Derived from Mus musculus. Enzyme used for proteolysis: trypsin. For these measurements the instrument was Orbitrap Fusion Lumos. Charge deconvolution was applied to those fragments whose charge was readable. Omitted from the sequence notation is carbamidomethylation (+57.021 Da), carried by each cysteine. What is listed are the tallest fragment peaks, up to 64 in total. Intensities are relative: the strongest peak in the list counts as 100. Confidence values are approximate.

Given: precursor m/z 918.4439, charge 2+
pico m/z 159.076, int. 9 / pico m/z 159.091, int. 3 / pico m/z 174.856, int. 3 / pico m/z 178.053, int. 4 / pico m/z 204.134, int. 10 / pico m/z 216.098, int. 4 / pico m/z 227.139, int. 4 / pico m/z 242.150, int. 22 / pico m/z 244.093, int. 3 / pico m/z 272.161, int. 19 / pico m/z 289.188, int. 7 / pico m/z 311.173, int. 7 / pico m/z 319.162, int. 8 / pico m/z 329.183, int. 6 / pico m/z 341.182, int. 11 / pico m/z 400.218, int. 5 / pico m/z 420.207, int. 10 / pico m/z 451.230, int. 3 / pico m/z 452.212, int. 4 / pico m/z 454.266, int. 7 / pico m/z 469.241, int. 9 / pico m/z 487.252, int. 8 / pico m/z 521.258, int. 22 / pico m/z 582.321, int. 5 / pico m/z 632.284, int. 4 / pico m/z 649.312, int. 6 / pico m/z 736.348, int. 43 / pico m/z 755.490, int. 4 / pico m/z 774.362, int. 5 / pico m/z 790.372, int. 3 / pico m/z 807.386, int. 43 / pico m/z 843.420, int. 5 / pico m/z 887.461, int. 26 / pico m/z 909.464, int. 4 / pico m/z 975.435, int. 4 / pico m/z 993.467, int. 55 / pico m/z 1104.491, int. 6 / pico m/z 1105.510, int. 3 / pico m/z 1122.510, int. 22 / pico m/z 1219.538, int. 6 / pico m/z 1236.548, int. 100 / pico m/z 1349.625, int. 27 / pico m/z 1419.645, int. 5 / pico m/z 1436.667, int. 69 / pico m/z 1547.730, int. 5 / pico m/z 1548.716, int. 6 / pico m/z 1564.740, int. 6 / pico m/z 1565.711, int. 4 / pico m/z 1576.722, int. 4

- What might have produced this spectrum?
  - SALQSINEWASQTTDGK - 0.99

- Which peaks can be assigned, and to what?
  y2 +GK (204.134) | y3 +D (319.162) | y4 +T (420.207) | y5 +T (521.258) | y6 +Q (649.312) | y7 +S (736.348) | y8 +A (807.386) | y9 +W (993.467) | y10 +E (1122.510) | y11 +N (1236.548) | y12 +I (1349.625) | y13 +S (1436.667) | y14 +Q (1564.740) | b2 +SA (159.076) | b3 +L (272.161) | b4 +Q (400.218) | b5 +S (487.252) | b8 +INE (843.420) | y6-NH3 (632.284) | y10-H2O (1104.491) | y11-NH3 (1219.538) | y13-NH3 (1419.645) | y14-NH3^2 (774.362) | b5-H2O (469.241) | b6-H2O (582.321) | int(QS) (216.098) | int(LQ) (242.150) | int(NE) (244.093) | int(LQS-H2O) (311.173) | int(LQS) (329.183) | imm W (159.091)

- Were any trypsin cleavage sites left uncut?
  It has none.

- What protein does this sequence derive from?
  Serpin H1 (Serpinh1, P19324), residues 167 to 183.

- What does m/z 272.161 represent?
  The ion at m/z 272.161 is b3, corresponding to the first 3 residues (SAL), charge 1+.

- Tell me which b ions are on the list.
  b2, b3, b4, b5 and b8.